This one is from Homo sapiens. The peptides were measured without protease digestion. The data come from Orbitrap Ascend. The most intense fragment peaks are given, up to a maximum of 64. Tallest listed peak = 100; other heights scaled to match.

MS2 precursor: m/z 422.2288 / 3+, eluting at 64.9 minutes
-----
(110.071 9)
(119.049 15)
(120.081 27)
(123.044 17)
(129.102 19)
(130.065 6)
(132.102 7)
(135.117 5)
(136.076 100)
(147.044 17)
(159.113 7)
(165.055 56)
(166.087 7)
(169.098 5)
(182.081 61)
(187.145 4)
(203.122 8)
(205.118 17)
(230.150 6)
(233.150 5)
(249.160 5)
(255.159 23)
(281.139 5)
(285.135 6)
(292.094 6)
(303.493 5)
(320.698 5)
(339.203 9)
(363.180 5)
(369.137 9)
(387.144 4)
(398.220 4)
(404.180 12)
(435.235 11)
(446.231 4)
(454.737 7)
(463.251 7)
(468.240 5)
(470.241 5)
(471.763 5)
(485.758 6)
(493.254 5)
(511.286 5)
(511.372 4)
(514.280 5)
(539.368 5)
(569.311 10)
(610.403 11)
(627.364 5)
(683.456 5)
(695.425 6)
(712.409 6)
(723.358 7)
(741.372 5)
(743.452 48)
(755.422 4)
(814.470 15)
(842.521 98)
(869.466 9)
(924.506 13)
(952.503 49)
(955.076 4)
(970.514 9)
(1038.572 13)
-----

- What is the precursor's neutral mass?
  In daltons, 1263.665, from (m/z − 1.00728) × 3.

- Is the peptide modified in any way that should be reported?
  No, there is none to report.

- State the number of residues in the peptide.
  The peptide is 10 residues long.

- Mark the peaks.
  182.081 -> y1, 230.150 -> b2, 514.280 -> b4, 627.364 -> b5, 755.422 -> b6, 869.466 -> b7, 435.235 -> b7²⁺, 970.514 -> b8, 485.758 -> b8²⁺, 952.503 -> b8-H2O, 398.220 -> internal FHL, 493.254 -> internal HLQN, 110.071 -> Imm-H, 120.081 -> Imm-F, 136.076 -> Imm-Y

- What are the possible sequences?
  TKFHLQNTLY
Estimated probability: 99%

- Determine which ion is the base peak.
  m/z 136.076: Imm-Y, the immonium ion of tyrosine.

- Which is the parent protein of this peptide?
  Nipped-B-like protein (NIPBL, Q6KC79), residues 1340 to 1349.

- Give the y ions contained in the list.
  y1.